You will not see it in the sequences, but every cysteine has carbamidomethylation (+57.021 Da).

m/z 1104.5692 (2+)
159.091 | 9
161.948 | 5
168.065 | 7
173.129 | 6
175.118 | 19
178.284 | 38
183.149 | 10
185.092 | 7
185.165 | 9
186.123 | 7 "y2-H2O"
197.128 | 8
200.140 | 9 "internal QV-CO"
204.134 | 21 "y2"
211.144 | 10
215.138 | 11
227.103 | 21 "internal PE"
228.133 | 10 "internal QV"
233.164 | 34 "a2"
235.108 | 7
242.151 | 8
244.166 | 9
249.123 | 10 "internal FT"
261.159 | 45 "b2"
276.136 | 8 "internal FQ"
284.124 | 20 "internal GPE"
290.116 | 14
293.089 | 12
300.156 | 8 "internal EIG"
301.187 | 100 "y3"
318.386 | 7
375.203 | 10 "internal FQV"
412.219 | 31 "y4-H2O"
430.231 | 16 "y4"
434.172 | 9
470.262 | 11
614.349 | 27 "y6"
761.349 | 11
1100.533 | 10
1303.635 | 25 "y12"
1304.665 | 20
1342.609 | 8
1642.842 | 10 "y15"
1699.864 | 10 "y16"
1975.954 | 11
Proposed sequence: LFFTGPEIGEEFQVAIEPGK 0.90
Modified residues: none | Chemical formula: C104H154N22O31 | Calculated mass: 2207.1150 Da | Precursor error: +4.0 ppm | Intensity explained: 60% | Bond coverage: 8 of 19 | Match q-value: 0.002 | Residues the ladder does not order: L1-F2, F3-T4, P6-I8, G9-V14, A15-I16, G19-K20

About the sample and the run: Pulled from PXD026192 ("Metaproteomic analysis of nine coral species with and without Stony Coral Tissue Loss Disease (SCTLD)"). Sample conditions: organism: Meandrina meandrites; material: coral nubbin (tissue with skeleton). Digestion was done with trypsin. Spectra were acquired on Orbitrap Fusion Lumos.